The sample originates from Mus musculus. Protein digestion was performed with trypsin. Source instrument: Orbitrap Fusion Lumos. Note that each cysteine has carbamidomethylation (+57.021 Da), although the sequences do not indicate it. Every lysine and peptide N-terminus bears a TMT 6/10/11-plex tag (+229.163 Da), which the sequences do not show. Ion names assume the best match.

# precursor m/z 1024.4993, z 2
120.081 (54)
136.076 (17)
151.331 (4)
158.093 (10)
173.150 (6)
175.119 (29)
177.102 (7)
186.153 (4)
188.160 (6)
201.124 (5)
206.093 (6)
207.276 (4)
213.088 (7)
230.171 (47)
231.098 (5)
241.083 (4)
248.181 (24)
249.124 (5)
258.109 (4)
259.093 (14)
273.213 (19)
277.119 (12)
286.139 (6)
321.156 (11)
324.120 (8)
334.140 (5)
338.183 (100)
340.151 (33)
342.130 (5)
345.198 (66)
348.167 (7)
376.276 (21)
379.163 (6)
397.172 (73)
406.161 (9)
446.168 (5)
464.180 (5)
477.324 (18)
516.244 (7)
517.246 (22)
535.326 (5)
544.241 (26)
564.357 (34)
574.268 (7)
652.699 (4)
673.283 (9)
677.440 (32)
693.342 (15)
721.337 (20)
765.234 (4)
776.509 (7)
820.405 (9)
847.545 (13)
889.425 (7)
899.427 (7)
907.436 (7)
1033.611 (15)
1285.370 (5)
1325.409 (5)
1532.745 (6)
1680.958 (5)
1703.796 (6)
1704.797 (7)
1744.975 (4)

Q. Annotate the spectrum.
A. 175.119 y_1; 338.183 y_2; 899.427 y_7; 1703.796 y_15; 345.198 b_1; 517.246 b_3; 574.268 b_4; 721.337 b_5; 820.405 b_6; 907.436 b_7; 158.093 y_1-NH3; 321.156 y_2-NH3; 889.425 b_7-H2O; 693.342 a_5; 286.139 LGD internal; 406.161 EEF internal; 120.081 imm(F); 136.076 imm(Y); 230.171 cleaved tag; 1704.797 y_15 13C

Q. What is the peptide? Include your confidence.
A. N[Deamidated]GDGFVSLEEFLGDYR 99%

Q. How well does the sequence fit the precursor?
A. Theory gives m/z 1024.4941; the error is then +5.0 ppm.

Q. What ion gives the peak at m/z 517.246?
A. m/z 517.246 is assigned as b_3, that is, the first 3 residues (NGD), charge 1+.

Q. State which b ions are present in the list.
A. b1, b3, b4, b5, b6 and b7.

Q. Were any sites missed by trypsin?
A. None present.